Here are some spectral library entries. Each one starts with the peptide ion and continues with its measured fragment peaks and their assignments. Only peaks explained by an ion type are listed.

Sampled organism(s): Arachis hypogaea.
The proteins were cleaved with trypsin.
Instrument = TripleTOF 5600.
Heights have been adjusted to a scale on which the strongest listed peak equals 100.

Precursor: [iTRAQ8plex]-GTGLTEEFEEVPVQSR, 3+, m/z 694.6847
175.12	26	y1
305.21	12	whole tag
390.21	14	y3
445.26	9	b2-H2O
463.28	10	b2
489.28	10	y4
520.30	13	b3
569.31	10	y5-NH3
586.33	100	y5
633.38	16	b4
716.42	10	b5-H2O
734.44	8	b5
943.48	18	y8
974.49	7	b7-H2O
992.53	26	b7
1090.57	14	y9
Match confidence: 0.99

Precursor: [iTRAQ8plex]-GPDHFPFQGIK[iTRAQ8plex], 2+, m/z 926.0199
305.21	2	whole tag
362.23	3	b1
451.31	8	y1
574.31	8	b3
621.43	2	y3
711.38	2	b4
830.44	4	a5
858.45	1	b5
896.54	1	y5
917.51	2	precursor-NH3²⁺
993.60	8	y6
1102.56	2	b7
1140.67	4	y7
1230.60	2	b8
1277.73	5	y8
1287.63	2	b9
1372.72	1	a10
1400.74	1	b10
1851.03	100	precursor
Match confidence: 0.99